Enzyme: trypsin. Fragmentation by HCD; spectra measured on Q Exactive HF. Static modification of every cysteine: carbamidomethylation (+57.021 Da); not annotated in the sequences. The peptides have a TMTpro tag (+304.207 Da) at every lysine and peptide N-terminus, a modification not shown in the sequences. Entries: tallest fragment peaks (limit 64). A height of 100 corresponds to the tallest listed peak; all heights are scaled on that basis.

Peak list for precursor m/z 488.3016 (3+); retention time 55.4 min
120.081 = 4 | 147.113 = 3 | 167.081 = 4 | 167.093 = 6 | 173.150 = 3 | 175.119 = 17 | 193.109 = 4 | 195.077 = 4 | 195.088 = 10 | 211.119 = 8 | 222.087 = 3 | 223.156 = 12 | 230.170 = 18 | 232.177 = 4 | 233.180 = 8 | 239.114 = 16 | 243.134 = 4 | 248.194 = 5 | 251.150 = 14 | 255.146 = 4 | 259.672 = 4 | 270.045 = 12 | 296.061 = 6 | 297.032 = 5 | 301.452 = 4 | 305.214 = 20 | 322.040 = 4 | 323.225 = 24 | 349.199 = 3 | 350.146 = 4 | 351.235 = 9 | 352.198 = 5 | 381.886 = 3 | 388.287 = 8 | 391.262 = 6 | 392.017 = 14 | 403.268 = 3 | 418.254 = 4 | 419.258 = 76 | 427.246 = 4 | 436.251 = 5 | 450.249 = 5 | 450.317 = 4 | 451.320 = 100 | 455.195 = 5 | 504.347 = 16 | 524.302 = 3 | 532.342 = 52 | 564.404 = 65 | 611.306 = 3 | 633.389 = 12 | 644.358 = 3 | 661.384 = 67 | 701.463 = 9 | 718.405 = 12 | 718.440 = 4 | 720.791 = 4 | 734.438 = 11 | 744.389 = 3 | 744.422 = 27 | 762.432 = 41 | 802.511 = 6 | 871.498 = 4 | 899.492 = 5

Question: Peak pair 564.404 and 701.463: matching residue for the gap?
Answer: The separation is 137.059, consistent with histidine (H) at residue mass 137.059.

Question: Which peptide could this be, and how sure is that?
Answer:
* NIETHLK | very strong

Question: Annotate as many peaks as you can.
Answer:
m/z 211.119: internal TH-CO
m/z 223.156: internal HL-CO
m/z 239.114: internal TH
m/z 243.134: internal IE
m/z 251.150: internal HL
m/z 305.214: cleaved tag
m/z 351.235: y3++
m/z 352.198: internal THL
m/z 391.262: a1
m/z 419.258: b1
m/z 450.249: b5++
m/z 451.320: y1
m/z 504.347: a2
m/z 532.342: b2
m/z 564.404: y2
m/z 633.389: a3
m/z 644.358: b3-NH3
m/z 661.384: b3
m/z 701.463: y3
m/z 734.438: a4
m/z 744.422: b4-H2O
m/z 762.432: b4
m/z 802.511: y4
m/z 871.498: a5
m/z 899.492: b5

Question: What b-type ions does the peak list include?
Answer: b1, b2, b3, b4 and b5.

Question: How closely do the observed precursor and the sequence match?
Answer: Taking 488.3006 as the calculated m/z, the error equals +2.0 ppm.

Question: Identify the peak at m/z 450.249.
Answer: The peak at m/z 450.249 comes from b5++, that is, the first 5 residues (NIETH), charge 2+.

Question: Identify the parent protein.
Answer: Nck-associated protein 1-like (Nckap1l, Q8K1X4), residues 1051 to 1057.